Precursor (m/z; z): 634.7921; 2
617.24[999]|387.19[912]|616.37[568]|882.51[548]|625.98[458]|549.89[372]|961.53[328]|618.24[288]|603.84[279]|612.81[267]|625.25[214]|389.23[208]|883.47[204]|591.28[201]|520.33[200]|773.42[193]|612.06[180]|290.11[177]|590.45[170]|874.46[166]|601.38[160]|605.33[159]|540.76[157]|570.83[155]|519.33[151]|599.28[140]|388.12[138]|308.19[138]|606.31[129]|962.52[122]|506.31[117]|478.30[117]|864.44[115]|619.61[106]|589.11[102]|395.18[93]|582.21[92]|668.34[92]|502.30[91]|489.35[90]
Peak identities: y3 +PDR 387.19, y4 +D 502.30, y5 +V 601.38, y7 +GD 773.42, y8 +T 874.46, y9 +S 961.53, y10^2 +H 549.89, b3 +GLH 308.19, b4 +S 395.18, b7 +TGD 668.34, b9 +VD 882.51, b5-H2O 478.30, b9-H2O 864.44, y2 or b3-H2O 290.11, precursor-H2O^2 625.98, y3 13C 388.12, b9 13C 883.47, y9 13C 962.52
Candidate: GLHSTGDVDPDR, probability 0.99
Modifications: none
Elemental formula: C51H81N17O21
Explained intensity: 47%
Cleavages seen: 7 of 11
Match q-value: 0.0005
Protein match: Phosphoenolpyruvate carboxykinase [GTP] (pckG, Q1DCV2)
Protein positions: 180-191
Organism: Myxococcus xanthus
Neutral mass: 1267.570 Da
Residues the ladder does not order: G1-L2, G6-D7, P10-R12

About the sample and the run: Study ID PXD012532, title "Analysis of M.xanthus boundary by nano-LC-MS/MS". The sample was taken from Myxococcus xanthus DK 1622. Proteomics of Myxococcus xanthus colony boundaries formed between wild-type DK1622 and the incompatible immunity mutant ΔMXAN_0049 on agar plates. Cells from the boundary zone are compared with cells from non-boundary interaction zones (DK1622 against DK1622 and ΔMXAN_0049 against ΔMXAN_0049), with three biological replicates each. Recorded for this sample: strain: DK1622; material: colony cells from interaction zone; medium: CTT agar (1.5%); pairing: wild type with wild type (non-boundary); genotype: wild type. Enzymatic digestion was performed using trypsin. MS/MS on LTQ Orbitrap Velos, fragmentation by CID. MS2 resolution: low (0.5 m/z tolerance).